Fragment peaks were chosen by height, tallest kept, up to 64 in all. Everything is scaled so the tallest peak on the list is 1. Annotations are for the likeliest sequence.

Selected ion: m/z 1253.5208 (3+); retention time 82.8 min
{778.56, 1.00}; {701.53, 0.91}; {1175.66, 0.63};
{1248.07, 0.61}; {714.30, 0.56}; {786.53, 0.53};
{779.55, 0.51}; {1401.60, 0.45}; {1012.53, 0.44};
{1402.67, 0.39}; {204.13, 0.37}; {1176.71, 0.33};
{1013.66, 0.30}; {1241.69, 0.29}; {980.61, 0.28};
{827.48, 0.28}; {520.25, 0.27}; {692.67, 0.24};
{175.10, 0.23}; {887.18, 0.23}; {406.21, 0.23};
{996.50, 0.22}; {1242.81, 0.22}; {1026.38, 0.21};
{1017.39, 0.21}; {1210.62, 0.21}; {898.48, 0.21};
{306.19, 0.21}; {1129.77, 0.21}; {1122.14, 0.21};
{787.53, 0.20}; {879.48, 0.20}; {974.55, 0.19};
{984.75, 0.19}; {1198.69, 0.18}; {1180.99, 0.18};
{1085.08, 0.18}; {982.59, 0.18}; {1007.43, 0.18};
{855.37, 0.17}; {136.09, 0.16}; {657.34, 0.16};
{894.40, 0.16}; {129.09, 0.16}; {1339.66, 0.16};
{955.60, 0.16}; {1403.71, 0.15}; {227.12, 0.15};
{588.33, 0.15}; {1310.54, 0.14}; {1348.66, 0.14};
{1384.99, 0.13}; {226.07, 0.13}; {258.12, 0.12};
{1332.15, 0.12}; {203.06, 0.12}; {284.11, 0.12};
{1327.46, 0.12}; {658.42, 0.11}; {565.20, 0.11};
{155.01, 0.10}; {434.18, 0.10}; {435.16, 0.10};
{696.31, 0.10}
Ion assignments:
204.13: y2 +GK
406.21: y4 +SD
520.25: y5 +N
657.34: y6 +H
714.30: y7 +G
827.48: y8 +L
955.60: y9 +Q
1012.53: y10 +G
1175.66: y11 +Y
588.33: y11²⁺
1401.60: y13 +PE
701.53: y13²⁺
898.48: y17²⁺
1122.14: y21²⁺
203.06: b2 +MA
306.19: b3 +C
434.18: b5 +GA
982.59: b18²⁺
1026.38: b19²⁺ +S
129.09: y1-H2O
696.31: y7-H2O
175.10: a2
136.09: Y immonium
1013.66: y10 13C
1176.71: y11 13C
Match: MACGAE[-18.0106]FSMLM[+15.9949]DCKGNLYSFGCPEYGQLGHNSDGK
Estimated confidence: 60%
Close rivals: MACGAE[-18.0106]FSM[+15.9949]LMDCKGNLYSFGCPEYGQLGHNSDGK, 10%; MACGAEFSM[+15.9949]LMD[-18.0106]CKGNLYSFGCPEYGQLGHNSDGK, 10%; MACGAEFS[-18.0106]M[+15.9949]LMDCKGNLYSFGCPEYGQLGHNSDGK, 5%; other, 15%
Taxon: Mus musculus
Measured neutral mass: 3757.541 Da

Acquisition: Species of origin: Mus musculus. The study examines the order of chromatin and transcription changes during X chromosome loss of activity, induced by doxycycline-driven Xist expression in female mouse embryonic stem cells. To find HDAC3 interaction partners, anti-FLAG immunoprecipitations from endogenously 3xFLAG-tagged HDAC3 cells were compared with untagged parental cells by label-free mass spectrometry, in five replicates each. Sample details: strain: TX1072 female embryonic stem cell line or derived clone; material: embryonic stem cell nuclear extract; extract: anti-FLAG immunoprecipitation, on-bead digest. The peptides result from digestion with trypsin. Instrument and fragmentation method: Orbitrap Fusion, HCD. MS2 resolution: low (0.5 m/z tolerance).